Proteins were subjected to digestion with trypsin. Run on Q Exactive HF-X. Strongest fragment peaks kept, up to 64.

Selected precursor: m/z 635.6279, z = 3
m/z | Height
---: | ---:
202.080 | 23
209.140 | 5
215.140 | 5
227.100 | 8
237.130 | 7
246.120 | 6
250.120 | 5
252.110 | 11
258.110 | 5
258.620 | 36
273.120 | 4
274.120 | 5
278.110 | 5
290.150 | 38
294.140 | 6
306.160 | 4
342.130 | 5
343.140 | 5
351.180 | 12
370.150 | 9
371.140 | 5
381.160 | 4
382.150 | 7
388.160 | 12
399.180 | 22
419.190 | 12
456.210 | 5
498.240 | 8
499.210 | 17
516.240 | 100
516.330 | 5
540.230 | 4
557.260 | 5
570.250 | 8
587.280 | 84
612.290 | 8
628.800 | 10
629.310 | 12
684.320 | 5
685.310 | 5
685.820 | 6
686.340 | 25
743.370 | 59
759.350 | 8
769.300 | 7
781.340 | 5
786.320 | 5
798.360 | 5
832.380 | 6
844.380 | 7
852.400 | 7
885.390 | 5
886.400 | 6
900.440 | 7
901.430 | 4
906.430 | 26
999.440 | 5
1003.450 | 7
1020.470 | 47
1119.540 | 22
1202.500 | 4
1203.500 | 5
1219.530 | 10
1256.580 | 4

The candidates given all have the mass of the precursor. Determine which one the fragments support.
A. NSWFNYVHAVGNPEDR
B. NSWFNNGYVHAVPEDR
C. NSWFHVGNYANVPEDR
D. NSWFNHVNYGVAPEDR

The answer is D.

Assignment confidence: 99%
Assignments: [(290.150, "y2"), (419.190, "y3"), (516.240, "y4"), (258.620, "y4^2"), (587.280, "y5"), (294.140, "y5^2"), (686.340, "y6"), (743.370, "y7"), (906.430, "y8"), (1020.470, "y9"), (1119.540, "y10"), (1256.580, "y11"), (628.800, "y11^2"), (685.820, "y12^2"), (759.350, "y13^2"), (852.400, "y14^2"), (202.080, "b2"), (388.160, "b3"), (786.320, "b6"), (885.390, "b7"), (999.440, "b8"), (1219.530, "b10"), (273.120, "y2-17"), (498.240, "y4-18"), (499.210, "y4-17"), (570.250, "y5-17"), (1003.450, "y9-17"), (370.150, "b3-18"), (371.140, "b3-17"), (769.300, "b6-17"), (1202.500, "b10-17"), (227.100, "int. PE"), (250.120, "int. NY-28"), (252.110, "int. NH"), (274.120, "int. SW"), (278.110, "int. NY"), (342.130, "int. PED"), (1203.500, "b10-17 M+1")]